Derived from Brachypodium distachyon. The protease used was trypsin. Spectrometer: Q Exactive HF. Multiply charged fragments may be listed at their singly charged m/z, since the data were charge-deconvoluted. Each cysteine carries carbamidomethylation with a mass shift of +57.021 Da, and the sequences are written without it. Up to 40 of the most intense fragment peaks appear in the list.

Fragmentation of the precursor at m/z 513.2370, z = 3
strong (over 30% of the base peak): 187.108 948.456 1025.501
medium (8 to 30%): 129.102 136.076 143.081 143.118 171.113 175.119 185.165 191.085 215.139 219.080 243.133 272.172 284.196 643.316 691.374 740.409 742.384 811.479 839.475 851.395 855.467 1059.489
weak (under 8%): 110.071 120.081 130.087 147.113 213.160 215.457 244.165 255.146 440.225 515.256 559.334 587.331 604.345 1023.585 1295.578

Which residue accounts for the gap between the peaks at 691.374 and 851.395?
The separation is 160.021, consistent with cysteine (C) with carbamidomethylation at residue mass 160.031.

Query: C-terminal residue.
Arginine, symbol R.

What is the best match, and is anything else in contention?
LESMEPCSSVKDR (99%)

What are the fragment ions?
- 175.119: y1
- 215.139: a2
- 243.133: b2
- 604.345: y5
- 691.374: y6
- 851.395: y7
- 948.456: y8
- 1059.489: y9-H2O
- 1295.578: y11

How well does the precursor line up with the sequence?
Theory gives m/z 513.2377; the error is then -1.3 ppm.